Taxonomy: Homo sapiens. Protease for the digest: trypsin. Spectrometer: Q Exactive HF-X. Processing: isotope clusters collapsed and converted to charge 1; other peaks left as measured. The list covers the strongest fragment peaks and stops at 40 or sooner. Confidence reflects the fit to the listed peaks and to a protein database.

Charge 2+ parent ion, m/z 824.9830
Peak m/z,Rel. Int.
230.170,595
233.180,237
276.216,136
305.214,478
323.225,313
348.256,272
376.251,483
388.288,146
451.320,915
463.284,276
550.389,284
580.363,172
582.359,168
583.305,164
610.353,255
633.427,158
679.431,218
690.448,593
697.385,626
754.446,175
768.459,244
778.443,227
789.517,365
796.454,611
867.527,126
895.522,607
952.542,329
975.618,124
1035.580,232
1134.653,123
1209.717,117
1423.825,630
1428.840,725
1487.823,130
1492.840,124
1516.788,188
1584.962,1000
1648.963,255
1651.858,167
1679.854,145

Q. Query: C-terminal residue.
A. Lysine (K)

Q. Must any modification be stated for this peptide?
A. Yes; a TMTpro tag on the N-terminus, oxidation on M8 and a TMTpro tag on K10.

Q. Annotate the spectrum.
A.
* 451.320 = y(1)
* 697.385 = b(4)
* 796.454 = b(5)
* 895.522 = b(6)
* 690.448 = y(4)-CH4SO
* 376.251 = b(1)
* 305.214 = whole tag
* 789.517 = y(5)-CH4SO
* 952.542 = b(7)
* 550.389 = y(2)
* 463.284 = b(2)
* 348.256 = a(1)
* 610.353 = b(3)
* 1648.963 = precursor
* 768.459 = a(5)
* 1035.580 = b(8)-CH4SO
* 778.443 = b(5)-H2O
* 754.446 = y(4)
* 582.359 = a(3)
* 633.427 = y(3)-CH4SO
* 867.527 = a(6)
* 975.618 = y(7)-CH4SO
* 1134.653 = b(9)-CH4SO
* 1209.717 = y(9)-CH4SO

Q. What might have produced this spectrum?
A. (+304.21)-ASFSVVGM(+15.99)VK(+304.21)
ID confidence: 0.99

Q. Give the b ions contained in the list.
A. b1, b2, b3, b4, b5, b6 and b7.

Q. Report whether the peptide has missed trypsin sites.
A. No.

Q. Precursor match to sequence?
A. Expected m/z 824.9830; deviation 0.0 ppm.

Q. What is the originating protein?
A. Wolframin (WFS1, O76024), residues 616 to 625.